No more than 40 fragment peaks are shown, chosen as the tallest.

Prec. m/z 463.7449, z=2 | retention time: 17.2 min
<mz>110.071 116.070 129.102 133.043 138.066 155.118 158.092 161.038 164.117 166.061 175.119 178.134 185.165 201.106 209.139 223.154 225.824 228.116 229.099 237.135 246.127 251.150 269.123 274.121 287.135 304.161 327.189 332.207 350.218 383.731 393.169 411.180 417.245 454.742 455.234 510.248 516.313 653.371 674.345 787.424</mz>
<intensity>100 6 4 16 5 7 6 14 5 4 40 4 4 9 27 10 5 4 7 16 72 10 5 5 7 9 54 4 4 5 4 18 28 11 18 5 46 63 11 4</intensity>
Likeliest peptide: C(cam)IHVIER 0.99
Calculated monoisotopic mass: 925.4804 Da
Precursor mass error: -5.5 ppm
Matched intensity: 85%
Species: Homo sapiens
Precursor neutral mass: 925.475 Da
Ion assignments: 110.071 (immonium H); 133.043 (a1); 158.092 (y1-17); 175.119 (y1); 209.139 (internal HV-28); 223.154 (internal IH-28); 237.135 (internal HV); 246.127 (a2); 251.150 (internal IH); 274.121 (b2); 287.135 (y2-17); 304.161 (y2); 327.189 (y5(2+)); 350.218 (internal IHV); 383.731 (y6(2+)); 393.169 (b3-18); 411.180 (b3); 417.245 (y3); 454.742 (p-18(2+)); 455.234 (p-17(2+)); 510.248 (b4); 516.313 (y4); 653.371 (y5)

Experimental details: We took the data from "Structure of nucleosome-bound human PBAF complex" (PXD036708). Organism of origin: Homo sapiens. The sample: strain: Expi293F; material: purified recombinant PBAF complex bound to acetylated nucleosome; treatment: DSS cross-linking with ADP-BeF3. Cleaved with trypsin. The fragmentation method was HCD, and the measurements were made on Q Exactive.